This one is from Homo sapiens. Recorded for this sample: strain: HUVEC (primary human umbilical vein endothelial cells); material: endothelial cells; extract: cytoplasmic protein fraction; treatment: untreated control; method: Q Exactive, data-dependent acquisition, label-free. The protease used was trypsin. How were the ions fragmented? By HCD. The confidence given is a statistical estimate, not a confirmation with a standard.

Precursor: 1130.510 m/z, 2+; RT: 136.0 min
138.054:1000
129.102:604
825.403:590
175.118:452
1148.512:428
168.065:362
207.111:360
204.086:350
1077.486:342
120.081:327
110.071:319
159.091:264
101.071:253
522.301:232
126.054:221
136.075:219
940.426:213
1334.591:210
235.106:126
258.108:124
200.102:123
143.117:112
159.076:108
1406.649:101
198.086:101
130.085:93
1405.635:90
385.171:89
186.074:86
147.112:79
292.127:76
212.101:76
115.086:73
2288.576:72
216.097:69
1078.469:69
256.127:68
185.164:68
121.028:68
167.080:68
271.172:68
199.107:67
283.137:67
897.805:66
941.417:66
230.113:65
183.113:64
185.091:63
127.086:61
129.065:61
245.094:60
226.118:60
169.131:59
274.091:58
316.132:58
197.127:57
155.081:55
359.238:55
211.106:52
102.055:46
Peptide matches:
1. SFGSAQEFAWAHDSSEYAIR as its M+1 isotope [0.85]
Calculated mass: 2258.0029 Da; Bond coverage: 11 of 19; Source protein: Coatomer subunit beta' (COPB2, P35606); Residues: 387-406
Peak labels:
101.071: Q immonium
102.055: E immonium
110.071: H immonium
120.081: F immonium
136.075: Y immonium
159.076: int. SA
159.091: W immonium
175.118: y1
198.086: int. GSA-H2O
200.102: int. AQ
207.111: a2
216.097: int. GSA
230.113: int. QE-CO
235.106: b2
258.108: int. QE
271.172: y2-NH3
292.127: b3
359.238: y3
522.301: y4
825.403: y7
940.426: y8
1077.486: y9
1148.512: y10
1334.591: y11
1405.635: y12
1406.649: y12 isotope